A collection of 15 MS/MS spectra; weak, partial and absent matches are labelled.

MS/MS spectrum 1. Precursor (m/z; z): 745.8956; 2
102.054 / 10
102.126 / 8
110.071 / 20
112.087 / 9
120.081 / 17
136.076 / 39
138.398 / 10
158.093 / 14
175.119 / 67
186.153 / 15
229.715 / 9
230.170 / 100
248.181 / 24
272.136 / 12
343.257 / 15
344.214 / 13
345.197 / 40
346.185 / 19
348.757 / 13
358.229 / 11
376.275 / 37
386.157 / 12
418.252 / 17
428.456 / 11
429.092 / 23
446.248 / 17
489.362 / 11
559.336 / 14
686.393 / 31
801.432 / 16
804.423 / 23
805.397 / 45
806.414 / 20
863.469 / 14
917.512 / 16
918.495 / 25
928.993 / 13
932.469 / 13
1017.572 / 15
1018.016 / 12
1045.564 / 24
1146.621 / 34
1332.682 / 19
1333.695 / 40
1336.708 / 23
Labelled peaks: 112.087 = R-NH3 immonium, 158.093 = y1-NH3, 175.119 = y1, 230.170 = cleaved tag, 272.136 = y2-NH3, 345.197 = b1, 346.185 = y3, 418.252 = a2, 446.248 = b2, 559.336 = b3, 686.393 = y6, 801.432 = y7, 805.397 = b5, 918.495 = b6, 932.469 = y8, 1017.572 = b7, 1045.564 = y9, 1146.621 = y10
Proposed peptide: (+229.16)-DTLMN(+0.98)LVQGNR - 0.99

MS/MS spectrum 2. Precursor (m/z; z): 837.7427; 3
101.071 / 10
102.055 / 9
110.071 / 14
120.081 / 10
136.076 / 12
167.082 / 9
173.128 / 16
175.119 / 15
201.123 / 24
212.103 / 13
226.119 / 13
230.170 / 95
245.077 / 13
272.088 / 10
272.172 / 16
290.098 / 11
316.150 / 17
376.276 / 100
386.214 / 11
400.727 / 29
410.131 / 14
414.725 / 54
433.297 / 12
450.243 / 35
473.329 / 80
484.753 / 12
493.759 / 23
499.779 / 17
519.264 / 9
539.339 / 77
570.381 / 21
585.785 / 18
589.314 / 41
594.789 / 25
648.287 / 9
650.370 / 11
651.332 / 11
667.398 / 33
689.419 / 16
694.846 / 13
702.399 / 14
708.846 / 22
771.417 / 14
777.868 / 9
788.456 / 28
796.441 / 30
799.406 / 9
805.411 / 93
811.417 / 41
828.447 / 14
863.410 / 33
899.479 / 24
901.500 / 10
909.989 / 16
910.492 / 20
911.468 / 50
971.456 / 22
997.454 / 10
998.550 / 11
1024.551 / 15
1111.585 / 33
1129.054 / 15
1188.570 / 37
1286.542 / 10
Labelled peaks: 101.071 = Q immonium, 102.055 = E immonium, 136.076 = Y immonium, 230.170 = cleaved tag, 272.088 = internal SSD-H2O, 290.098 = internal SSD, 316.150 = internal SDI, 376.276 = y1, 539.339 = y2, 589.314 = b4, 650.370 = y3-NH3, 667.398 = y3, 702.399 = b5, 771.417 = b6-H3PO4, 796.441 = y4, 828.447 = b7-H3PO4, 899.479 = b8-H3PO4, 911.468 = y5, 997.454 = b8, 1024.551 = y6, 1111.585 = y7, 1188.570 = b11-H3PO4, 1286.542 = b11
Proposed peptide: (+229.16)-TGSNIS(+79.97)GASSDISLDEQYK(+229.16) as its M+1 isotope - 0.99

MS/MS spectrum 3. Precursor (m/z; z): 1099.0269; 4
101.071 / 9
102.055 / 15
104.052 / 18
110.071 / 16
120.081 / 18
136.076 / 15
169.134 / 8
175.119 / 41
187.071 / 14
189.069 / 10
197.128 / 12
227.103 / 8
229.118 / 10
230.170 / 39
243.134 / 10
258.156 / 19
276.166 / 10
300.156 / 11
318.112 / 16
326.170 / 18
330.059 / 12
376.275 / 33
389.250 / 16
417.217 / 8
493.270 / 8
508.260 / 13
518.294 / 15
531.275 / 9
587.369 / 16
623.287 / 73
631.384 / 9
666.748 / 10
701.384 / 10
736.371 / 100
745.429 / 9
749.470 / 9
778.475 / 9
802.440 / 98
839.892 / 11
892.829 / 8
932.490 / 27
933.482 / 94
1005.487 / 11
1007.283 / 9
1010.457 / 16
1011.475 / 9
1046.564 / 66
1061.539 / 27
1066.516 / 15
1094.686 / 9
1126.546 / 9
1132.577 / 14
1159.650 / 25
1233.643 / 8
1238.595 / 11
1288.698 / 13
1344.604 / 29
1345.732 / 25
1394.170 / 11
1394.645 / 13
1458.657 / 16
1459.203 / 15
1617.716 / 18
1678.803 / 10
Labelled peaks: 102.055 = E immonium, 104.052 = M immonium, 110.071 = H immonium, 120.081 = F immonium, 136.076 = Y immonium, 169.134 = internal PV-CO, 175.119 = y1, 187.071 = internal GE, 189.069 = internal MG, 197.128 = internal PV, 229.118 = internal DI, 230.170 = cleaved tag, 243.134 = internal IE, 258.156 = y2-H2O, 276.166 = y2, 300.156 = internal VEA, 318.112 = internal EMG, 326.170 = internal DIP, 389.250 = y3, 508.260 = b2, 518.294 = y4, 623.287 = b3, 631.384 = y5, 736.371 = b4, 745.429 = y6, 802.440 = y7, 932.490 = b6, 933.482 = y8, 1046.564 = y9, 1061.539 = b7, 1126.546 = b18^2, 1132.577 = b8, 1159.650 = y10, 1288.698 = y11, 1344.604 = b22^2, 1345.732 = y12, 1458.657 = b24^2
Proposed peptide: (+229.16)-YDDIPVEATGNNC(+57.02)PPHIESFSDVEMGEIIMGNIELTR as its M+1 isotope - 0.98

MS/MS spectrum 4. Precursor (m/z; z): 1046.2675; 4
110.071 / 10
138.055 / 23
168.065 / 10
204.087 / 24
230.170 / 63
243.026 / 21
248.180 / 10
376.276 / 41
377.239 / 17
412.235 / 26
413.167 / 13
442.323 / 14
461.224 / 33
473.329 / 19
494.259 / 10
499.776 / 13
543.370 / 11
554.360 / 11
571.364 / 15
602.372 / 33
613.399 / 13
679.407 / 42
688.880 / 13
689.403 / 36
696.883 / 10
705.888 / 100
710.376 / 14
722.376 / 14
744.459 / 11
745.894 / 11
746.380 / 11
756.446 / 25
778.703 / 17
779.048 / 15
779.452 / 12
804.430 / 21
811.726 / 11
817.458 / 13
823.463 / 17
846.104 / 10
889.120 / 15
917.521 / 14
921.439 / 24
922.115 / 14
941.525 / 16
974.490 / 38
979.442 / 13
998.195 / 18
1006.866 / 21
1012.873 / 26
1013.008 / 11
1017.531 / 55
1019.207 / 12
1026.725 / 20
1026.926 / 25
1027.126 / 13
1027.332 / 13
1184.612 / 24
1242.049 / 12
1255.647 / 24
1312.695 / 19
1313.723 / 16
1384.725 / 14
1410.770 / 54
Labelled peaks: 230.170 = cleaved tag, 376.276 = y1, 442.323 = b2, 494.259 = internal PPEGL, 543.370 = a3, 571.364 = b3, 602.372 = y3, 689.403 = y4, 696.883 = y11-H2O^2, 705.888 = y11^2, 756.446 = b5, 804.430 = y5, 917.521 = y6, 941.525 = b7, 1013.008 = y17-H2O^2, 1184.612 = b10, 1255.647 = b11, 1313.723 = y10, 1410.770 = y11
Proposed peptide: (+229.16)-IVEGQGQGADAGPSADEVNNNTC(+57.02)SAVPPEGLLDSPEK(+229.16) as its M+1 isotope - 0.65 or (+229.16)-IVEGQGQGADAGPSADEVN(+0.98)NNTC(+57.02)SAVPPEGLLDSPEK(+229.16) - 0.10 or (+229.16)-IVEGQGQGADAGPSADEVNNN(+0.98)TC(+57.02)SAVPPEGLLDSPEK(+229.16) - 0.10 or (+229.16)-IVEGQGQGADAGPSADEVNN(+0.98)NTC(+57.02)SAVPPEGLLDSPEK(+229.16) - 0.05

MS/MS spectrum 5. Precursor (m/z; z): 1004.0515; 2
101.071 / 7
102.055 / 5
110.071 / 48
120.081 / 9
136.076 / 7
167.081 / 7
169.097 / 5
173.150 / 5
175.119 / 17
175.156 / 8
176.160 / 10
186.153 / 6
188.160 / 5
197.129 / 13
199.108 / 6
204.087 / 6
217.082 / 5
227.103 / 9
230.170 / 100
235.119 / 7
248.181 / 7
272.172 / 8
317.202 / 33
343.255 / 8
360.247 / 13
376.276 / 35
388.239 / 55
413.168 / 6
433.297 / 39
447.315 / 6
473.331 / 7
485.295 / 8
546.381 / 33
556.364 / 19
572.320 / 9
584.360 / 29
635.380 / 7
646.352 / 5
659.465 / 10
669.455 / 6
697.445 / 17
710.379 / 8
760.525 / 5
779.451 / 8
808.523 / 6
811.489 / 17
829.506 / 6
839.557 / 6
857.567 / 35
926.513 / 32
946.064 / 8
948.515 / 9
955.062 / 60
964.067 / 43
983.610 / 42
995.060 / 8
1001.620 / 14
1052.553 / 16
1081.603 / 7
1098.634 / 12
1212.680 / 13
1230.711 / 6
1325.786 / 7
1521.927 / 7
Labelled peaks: 169.097 = internal AP, 197.129 = internal PV, 199.108 = internal PT, 230.170 = cleaved tag, 317.202 = b1, 360.247 = a2, 376.276 = y1, 388.239 = b2, 433.297 = y2, 485.295 = b3, 546.381 = y3, 556.364 = a4, 584.360 = b4, 659.465 = y4, 697.445 = b5, 811.489 = b6, 839.557 = y6-H2O, 857.567 = y6, 926.513 = b7, 955.062 = precursor-H3PO4^2, 983.610 = y8-H3PO4, 1052.553 = b9-H3PO4, 1098.634 = y9-H3PO4, 1212.680 = y10-H3PO4
Proposed peptide: (+229.16)-SAPVINN(+0.98)GS(+79.97)PTILGK(+229.16) - 0.90

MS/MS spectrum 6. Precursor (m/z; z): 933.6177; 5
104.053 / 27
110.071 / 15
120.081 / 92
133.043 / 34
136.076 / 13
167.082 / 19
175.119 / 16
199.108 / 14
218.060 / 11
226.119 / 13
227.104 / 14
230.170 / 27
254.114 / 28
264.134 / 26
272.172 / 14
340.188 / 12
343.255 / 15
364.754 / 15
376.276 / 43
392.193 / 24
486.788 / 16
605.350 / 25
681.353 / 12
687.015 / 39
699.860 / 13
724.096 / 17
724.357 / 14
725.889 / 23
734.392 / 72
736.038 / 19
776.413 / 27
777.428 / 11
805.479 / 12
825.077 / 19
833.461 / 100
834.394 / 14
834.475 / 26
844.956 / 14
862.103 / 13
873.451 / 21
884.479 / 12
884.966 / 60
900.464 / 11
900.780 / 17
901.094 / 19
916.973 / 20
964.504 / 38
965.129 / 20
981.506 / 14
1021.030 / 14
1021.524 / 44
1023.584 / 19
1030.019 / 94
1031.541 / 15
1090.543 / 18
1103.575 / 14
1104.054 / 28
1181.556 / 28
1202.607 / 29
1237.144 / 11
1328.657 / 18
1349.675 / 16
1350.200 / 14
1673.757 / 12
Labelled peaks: 104.053 = M immonium, 110.071 = H immonium, 120.081 = F immonium, 133.043 = C(cam) immonium, 136.076 = Y immonium, 175.119 = y1, 199.108 = internal PT, 218.060 = internal GC(+57.02), 226.119 = internal PQ, 227.104 = internal PE, 230.170 = cleaved tag, 272.172 = y2, 343.255 = b1, 364.754 = y4^2, 486.788 = y6^2, 605.350 = b3, 687.015 = y16^3, 725.889 = y10^2, 734.392 = b4, 736.038 = y17^3, 776.413 = y11^2, 833.461 = b5, 873.451 = y13^2, 916.973 = y14^2, 964.504 = b6, 965.129 = y23^3, 1021.524 = b7, 1030.019 = y16^2, 1181.556 = b8, 1202.607 = y19^2, 1349.675 = y22-H3PO4^2
Proposed peptide: (+229.16)-IFDEVMGC(+57.02)FC(+57.02)DS(+79.97)PPQS(+79.97)PTFPESGHTSLYDEDK(+229.16)VPR as its M+1 isotope - 0.95

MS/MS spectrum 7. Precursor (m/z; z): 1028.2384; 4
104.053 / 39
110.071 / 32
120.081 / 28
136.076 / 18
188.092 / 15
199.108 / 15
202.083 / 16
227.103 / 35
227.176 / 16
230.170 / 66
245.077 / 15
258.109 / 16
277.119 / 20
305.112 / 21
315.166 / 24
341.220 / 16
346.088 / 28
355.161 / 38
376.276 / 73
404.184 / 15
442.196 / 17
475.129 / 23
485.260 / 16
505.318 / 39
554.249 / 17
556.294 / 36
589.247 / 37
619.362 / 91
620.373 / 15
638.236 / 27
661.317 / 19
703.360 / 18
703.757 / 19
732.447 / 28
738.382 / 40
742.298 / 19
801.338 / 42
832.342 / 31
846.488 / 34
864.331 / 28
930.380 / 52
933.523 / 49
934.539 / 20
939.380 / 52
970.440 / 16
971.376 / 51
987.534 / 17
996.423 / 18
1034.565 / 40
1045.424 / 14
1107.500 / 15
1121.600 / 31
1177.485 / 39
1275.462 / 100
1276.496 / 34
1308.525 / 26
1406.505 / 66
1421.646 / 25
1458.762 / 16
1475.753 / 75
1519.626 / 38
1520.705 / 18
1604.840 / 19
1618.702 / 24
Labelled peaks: 104.053 = M immonium, 120.081 = F immonium, 199.108 = internal EP-CO, 202.083 = internal SN, 227.103 = internal EP, 227.176 = internal LL, 230.170 = cleaved tag, 245.077 = internal ED, 258.109 = internal EQ, 277.119 = internal FE, 315.166 = internal SNL, 341.220 = internal NLL, 346.088 = internal DDD, 355.161 = internal PEQ, 376.276 = y1, 442.196 = internal PEQS, 475.129 = internal EDDD, 485.260 = b3-H3PO4, 505.318 = y2, 556.294 = b4-H3PO4, 619.362 = y3, 703.360 = b5-H3PO4, 732.447 = y4, 738.382 = y11^2, 801.338 = b5, 846.488 = y5, 930.380 = b6, 933.523 = y6, 1034.565 = y7, 1121.600 = y8, 1177.485 = b9-H3PO4, 1275.462 = b9, 1308.525 = b10-H3PO4, 1406.505 = b10, 1475.753 = y11
Proposed peptide: (+229.16)-EGS(+79.97)AFEDDDMLVSTSASNLLLEPEQSTSNLNEK(+229.16) as its M+1 isotope - 0.85 or (+229.16)-EGS(+79.97)AFEDDDMLVSTSASN(+0.98)LLLEPEQSTSNLNEK(+229.16) - 0.10

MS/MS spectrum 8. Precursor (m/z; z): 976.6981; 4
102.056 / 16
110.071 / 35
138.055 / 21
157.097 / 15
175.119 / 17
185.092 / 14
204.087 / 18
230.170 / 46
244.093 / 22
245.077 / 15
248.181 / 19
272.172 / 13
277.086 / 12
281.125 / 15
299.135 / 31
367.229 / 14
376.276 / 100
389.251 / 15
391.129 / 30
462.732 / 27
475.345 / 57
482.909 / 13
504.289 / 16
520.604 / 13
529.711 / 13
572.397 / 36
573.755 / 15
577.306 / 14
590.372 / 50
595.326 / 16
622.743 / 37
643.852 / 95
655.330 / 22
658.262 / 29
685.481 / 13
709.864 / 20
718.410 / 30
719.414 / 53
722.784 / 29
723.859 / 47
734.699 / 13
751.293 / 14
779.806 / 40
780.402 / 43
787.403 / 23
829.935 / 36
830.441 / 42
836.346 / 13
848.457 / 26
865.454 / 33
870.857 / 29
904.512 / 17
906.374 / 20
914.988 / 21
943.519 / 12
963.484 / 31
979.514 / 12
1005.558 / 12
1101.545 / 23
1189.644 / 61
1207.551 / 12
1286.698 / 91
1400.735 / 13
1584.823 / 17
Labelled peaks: 102.056 = E immonium, 110.071 = H immonium, 175.119 = y1, 230.170 = cleaved tag, 244.093 = internal EGG, 281.125 = internal PSN-H2O, 299.135 = internal PSN, 367.229 = b1, 389.251 = y3, 391.129 = internal GGEM(+15.99), 504.289 = b2, 529.711 = b6^2, 573.755 = b8-H3PO4^2, 595.326 = y11^2, 622.743 = b8^2, 643.852 = y12^2, 658.262 = b9^2, 718.410 = y6, 719.414 = y6 iso1, 722.784 = b10^2, 751.293 = b11^2, 779.806 = b12^2, 836.346 = b13^2, 870.857 = b14-H2O^2, 904.512 = y8, 906.374 = b15-H2O^2, 1005.558 = y9, 1189.644 = y11, 1286.698 = y12, 1400.735 = y13, 1584.823 = y15
Proposed peptide: (+229.16)-HHS(+79.97)EEEGEAEGGLSAVGGEM(+15.99)PSNPPSTSVSLETLR as its M+1 isotope - 0.99

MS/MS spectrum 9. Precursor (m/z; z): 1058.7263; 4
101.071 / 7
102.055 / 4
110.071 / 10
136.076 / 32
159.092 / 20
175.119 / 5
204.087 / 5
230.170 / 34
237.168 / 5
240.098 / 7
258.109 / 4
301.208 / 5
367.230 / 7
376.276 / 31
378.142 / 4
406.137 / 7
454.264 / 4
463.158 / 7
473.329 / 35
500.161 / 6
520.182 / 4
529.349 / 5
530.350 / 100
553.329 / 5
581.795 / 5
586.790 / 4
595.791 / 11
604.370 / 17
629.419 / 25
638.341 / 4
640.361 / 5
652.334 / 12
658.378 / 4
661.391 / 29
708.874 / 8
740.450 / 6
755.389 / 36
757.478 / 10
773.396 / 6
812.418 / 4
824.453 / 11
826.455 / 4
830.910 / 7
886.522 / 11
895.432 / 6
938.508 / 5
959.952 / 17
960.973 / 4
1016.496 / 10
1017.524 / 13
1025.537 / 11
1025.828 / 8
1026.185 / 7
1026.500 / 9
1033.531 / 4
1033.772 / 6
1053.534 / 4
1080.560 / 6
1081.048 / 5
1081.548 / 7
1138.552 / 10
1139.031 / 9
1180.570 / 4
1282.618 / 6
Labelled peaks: 101.071 = Q immonium, 102.055 = E immonium, 110.071 = H immonium, 159.092 = W immonium, 230.170 = cleaved tag, 237.168 = y2^2, 240.098 = internal EQ-H2O, 258.109 = internal EQ, 367.230 = b1, 376.276 = y1, 454.264 = b2, 473.329 = y2, 530.350 = y3, 553.329 = b3, 586.790 = b10-H3PO4^2, 629.419 = y4, 640.361 = b4, 740.450 = y5-NH3, 755.389 = b5, 757.478 = y5, 812.418 = b6, 886.522 = y6
Proposed peptide: (+229.16)-HSVSN(+0.98)GPGS(+79.97)HLIEDEELEDTGEGSEDEWEQVGPK(+229.16) - 0.90

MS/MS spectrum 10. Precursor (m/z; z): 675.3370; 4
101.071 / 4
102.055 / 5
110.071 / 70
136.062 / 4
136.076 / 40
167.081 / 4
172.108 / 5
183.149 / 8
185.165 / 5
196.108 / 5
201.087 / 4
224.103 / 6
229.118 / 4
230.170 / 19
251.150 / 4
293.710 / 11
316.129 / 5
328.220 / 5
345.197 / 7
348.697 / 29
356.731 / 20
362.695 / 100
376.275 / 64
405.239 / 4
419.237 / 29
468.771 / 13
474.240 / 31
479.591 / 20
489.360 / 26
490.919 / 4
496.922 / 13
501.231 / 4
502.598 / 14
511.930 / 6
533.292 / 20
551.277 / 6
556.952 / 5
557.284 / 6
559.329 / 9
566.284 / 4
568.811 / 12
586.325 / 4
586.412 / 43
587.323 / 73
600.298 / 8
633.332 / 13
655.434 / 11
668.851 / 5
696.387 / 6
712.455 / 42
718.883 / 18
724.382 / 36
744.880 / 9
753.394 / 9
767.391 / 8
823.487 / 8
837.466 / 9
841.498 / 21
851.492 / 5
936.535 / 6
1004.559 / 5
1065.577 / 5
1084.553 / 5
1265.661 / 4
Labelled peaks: 102.055 = E immonium, 110.071 = H immonium, 136.076 = Y immonium, 201.087 = internal EA, 230.170 = cleaved tag, 251.150 = internal LH, 293.710 = y3^2, 328.220 = y4-H3PO4^2, 345.197 = b1, 356.731 = y5-H3PO4^2, 362.695 = b4^2, 376.275 = y1, 419.237 = b5^2, 474.240 = b2, 489.360 = y2, 559.329 = a3, 586.412 = y3, 587.323 = b3, 655.434 = y4-H3PO4, 696.387 = a4, 712.455 = y5-H3PO4, 724.382 = b4, 837.466 = b5, 841.498 = y6-H3PO4, 1004.559 = y7-H3PO4
Proposed peptide: (+229.16)-DELHIIEAEAMNYEGS(+79.97)PIK(+229.16) as its M+1 isotope - 0.95

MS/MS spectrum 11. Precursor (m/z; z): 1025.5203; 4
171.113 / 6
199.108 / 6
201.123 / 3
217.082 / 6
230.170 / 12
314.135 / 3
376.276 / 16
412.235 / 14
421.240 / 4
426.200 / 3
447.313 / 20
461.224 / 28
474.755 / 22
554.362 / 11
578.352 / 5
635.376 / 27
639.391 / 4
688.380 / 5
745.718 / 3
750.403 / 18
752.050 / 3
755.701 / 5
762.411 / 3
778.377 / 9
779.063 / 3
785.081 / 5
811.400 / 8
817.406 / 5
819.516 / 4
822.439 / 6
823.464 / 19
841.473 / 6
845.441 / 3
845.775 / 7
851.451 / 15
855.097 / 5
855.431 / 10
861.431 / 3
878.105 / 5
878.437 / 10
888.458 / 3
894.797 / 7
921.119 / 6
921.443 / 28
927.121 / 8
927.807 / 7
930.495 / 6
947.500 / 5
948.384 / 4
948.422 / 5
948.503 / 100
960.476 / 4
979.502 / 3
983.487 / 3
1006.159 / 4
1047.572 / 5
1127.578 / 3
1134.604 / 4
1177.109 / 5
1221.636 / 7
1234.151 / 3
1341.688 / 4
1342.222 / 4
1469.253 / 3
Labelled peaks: 171.113 = internal PT-CO, 199.108 = internal PT, 201.123 = internal LS, 217.082 = internal SE, 230.170 = cleaved tag, 314.135 = internal PTN(+0.98), 376.276 = y1, 412.235 = b6-H3PO4^2, 447.313 = y2, 461.224 = b6^2, 474.755 = y7^2, 554.362 = b3-H3PO4, 578.352 = y3, 635.376 = y4, 639.391 = b8-H3PO4^2, 688.380 = b8^2, 750.403 = y5, 817.406 = b19^3, 823.464 = b6-H3PO4, 851.451 = y6, 855.097 = b20^3, 855.431 = b20^3 iso1, 921.443 = b6, 927.121 = b22^3, 930.495 = y7-H2O, 948.503 = y7, 1047.572 = y8, 1134.604 = y9, 1221.636 = y10
Proposed peptide: (+229.16)-RVS(+79.97)GPDPK(+229.16)PGSNC(+57.02)SSAQSVLSEVSSVPTN(+0.98)GMAK(+229.16) - 0.90

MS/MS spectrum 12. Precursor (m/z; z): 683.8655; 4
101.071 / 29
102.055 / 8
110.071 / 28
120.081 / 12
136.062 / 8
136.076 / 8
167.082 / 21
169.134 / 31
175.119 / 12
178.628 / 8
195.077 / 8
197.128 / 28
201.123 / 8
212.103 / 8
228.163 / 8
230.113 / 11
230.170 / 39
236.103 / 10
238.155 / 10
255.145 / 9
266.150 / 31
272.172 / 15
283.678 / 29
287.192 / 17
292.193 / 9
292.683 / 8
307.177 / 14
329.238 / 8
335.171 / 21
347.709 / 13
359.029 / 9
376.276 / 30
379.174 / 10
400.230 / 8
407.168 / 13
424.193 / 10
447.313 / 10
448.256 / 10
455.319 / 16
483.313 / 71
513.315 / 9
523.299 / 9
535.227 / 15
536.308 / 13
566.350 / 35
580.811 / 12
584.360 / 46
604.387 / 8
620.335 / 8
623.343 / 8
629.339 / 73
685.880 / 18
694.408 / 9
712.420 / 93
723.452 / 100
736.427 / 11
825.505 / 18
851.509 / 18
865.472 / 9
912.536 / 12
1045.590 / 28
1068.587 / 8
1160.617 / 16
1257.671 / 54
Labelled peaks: 101.071 = Q immonium, 110.071 = H immonium, 169.134 = internal PV-CO, 175.119 = y1, 197.128 = internal PV, 201.123 = internal VT, 212.103 = internal TQ-H2O, 230.113 = internal TQ, 230.170 = cleaved tag, 255.145 = y2-NH3, 272.172 = y2, 287.192 = b1, 400.230 = y3, 407.168 = internal PN(+0.98)GH, 455.319 = a3, 483.313 = b3, 513.315 = y4, 523.299 = y9^2, 535.227 = internal PN(+0.98)GHQ, 566.350 = b4-H2O, 580.811 = y10^2, 584.360 = b4, 629.339 = y11^2, 685.880 = y12^2, 694.408 = b5-H2O, 712.420 = b5, 723.452 = y6, 825.505 = b6, 851.509 = y7, 912.536 = b7, 1045.590 = y9, 1068.587 = b9-H3PO4, 1160.617 = y10, 1257.671 = y11
Proposed peptide: (+229.16)-GPVTQLSS(+79.97)SPVLPN(+0.98)GHQPLLQPR - 0.90

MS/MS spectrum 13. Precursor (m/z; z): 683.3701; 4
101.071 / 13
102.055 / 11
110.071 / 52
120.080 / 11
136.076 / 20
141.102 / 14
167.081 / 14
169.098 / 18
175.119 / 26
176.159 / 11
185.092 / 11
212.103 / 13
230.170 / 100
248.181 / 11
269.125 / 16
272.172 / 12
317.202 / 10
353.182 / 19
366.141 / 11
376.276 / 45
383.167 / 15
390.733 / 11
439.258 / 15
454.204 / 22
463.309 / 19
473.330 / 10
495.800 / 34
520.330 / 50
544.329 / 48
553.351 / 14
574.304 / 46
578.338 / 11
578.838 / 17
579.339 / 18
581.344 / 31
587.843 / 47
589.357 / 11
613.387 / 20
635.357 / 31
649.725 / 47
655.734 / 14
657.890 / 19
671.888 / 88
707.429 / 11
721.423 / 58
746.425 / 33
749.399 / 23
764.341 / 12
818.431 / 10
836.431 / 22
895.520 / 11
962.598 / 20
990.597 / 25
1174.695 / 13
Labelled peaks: 102.055 = E immonium, 141.102 = internal PA-CO, 167.081 = internal PS-H2O, 169.098 = internal PA, 185.092 = internal PS, 212.103 = internal PGG, 230.170 = cleaved tag, 269.125 = internal PGGG, 353.182 = internal PSPA, 376.276 = y1, 383.167 = internal PGGGN, 390.733 = b5^2, 439.258 = b6^2, 454.204 = internal PGGGNA, 463.309 = y2, 495.800 = b7^2, 520.330 = y3, 544.329 = b8^2, 578.838 = b9-H2O^2, 579.339 = b9-H2O^2 iso1, 587.843 = b9^2, 635.357 = y4, 671.888 = b11^2, 721.423 = b12^2, 749.399 = y5, 836.431 = y6, 962.598 = a7, 990.597 = b7
Proposed peptide: (+229.16)-RPAEPPLPSPAVPGGGNASNN(+0.98)GSK(+229.16) - 0.98

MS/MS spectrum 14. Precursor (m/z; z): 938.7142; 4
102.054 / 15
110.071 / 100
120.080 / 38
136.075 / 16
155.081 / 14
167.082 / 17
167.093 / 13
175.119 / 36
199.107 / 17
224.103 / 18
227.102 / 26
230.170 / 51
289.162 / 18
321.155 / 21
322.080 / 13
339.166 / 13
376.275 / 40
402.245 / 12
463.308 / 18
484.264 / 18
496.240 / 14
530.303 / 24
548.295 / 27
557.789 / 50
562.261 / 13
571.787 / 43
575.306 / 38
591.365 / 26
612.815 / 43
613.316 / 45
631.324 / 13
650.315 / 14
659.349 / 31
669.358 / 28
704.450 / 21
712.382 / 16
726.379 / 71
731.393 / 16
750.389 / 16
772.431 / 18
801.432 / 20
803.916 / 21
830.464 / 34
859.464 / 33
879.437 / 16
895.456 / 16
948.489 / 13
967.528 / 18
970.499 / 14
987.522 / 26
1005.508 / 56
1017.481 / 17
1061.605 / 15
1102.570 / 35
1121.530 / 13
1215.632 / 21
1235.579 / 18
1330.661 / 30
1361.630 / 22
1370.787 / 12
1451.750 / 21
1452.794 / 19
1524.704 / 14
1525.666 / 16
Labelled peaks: 102.054 = E immonium, 110.071 = H immonium, 155.081 = internal PG, 175.119 = y1, 199.107 = internal PT, 230.170 = cleaved tag, 289.162 = y2, 322.080 = internal GPS(+79.97), 339.166 = internal PGSP, 402.245 = y3, 484.264 = b7^2, 530.303 = y4, 548.295 = b8^2, 575.306 = b3, 612.815 = b9^2, 613.316 = b9^2 iso1, 659.349 = y5, 669.358 = b10^2, 726.379 = b11^2, 731.393 = b5, 772.431 = y6, 830.464 = b6, 859.464 = y7, 967.528 = b7, 970.499 = y8-NH3, 987.522 = y8, 1215.632 = y10, 1330.661 = y11, 1451.750 = b11
Proposed peptide: (+229.16)-VMN(+0.98)GVVHQELNPGPS(+79.97)PGSPTLDIDQSIEQLNR - 0.90

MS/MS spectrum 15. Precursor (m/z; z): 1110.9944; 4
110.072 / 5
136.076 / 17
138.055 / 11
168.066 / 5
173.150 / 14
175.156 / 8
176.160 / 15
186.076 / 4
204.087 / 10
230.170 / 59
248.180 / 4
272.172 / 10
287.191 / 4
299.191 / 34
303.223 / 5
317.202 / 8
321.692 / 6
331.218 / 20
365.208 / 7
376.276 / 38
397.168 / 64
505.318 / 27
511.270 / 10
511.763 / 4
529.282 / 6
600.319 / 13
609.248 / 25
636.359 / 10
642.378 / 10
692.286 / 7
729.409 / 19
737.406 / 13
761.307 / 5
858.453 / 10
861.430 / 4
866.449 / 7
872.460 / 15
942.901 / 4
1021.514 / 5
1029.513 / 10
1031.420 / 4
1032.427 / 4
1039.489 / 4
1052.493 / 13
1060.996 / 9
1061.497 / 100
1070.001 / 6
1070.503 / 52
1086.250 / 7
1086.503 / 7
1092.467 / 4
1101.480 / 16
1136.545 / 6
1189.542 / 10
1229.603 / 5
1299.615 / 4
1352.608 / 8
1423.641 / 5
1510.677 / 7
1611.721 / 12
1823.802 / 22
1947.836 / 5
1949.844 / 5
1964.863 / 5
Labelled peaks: 110.072 = H immonium, 136.076 = Y immonium, 230.170 = cleaved tag, 303.223 = a1, 321.692 = y3^2, 331.218 = b1, 365.208 = y4^2, 376.276 = y1, 505.318 = y2, 600.319 = b4, 642.378 = y3, 729.409 = y4, 761.307 = y16^3, 858.453 = y5, 861.430 = b6, 872.460 = b11^2, 942.901 = y13^2, 1021.514 = y6, 1092.467 = y16-H3PO4^2, 1136.545 = y7, 1299.615 = y8
Proposed peptide: (+229.16)-TPGDFNYAYQK(+229.16)PESTTES(+79.97)PDEEDYDYESHEK(+229.16) as its M+2 isotope - 0.60 or (+229.16)-TPGDFNYAYQK(+229.16)PES(+79.97)TTESPDEEDYDYESHEK(+229.16) as its M+2 isotope - 0.10 or (+229.16)-TPGDFNYAYQK(+229.16)PESTT(+79.97)ESPDEEDYDYESHEK(+229.16) as its M+2 isotope - 0.10 or (+229.16)-TPGDFNYAYQK(+229.16)PEST(+79.97)TESPDEEDYDYESHEK(+229.16) as its M+2 isotope - 0.05

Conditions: The sample originates from Rattus norvegicus. Protease used: trypsin. What were the spectra measured on? LTQ Orbitrap Elite.